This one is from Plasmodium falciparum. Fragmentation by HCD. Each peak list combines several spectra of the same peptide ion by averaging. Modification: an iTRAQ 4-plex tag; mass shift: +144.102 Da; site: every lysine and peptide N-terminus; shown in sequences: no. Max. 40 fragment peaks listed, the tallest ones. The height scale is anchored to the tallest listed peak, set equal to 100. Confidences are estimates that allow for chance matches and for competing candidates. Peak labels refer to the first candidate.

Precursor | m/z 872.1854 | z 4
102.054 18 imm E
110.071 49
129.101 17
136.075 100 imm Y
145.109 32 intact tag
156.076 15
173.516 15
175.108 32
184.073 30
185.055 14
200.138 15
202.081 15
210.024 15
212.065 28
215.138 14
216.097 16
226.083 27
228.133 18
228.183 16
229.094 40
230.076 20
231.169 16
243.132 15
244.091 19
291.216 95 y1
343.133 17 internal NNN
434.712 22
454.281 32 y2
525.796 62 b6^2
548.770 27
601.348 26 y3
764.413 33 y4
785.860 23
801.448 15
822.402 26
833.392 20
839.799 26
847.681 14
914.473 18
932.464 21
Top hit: KENYLNIQNNIQNNNNNNNYYFYK (uncertain)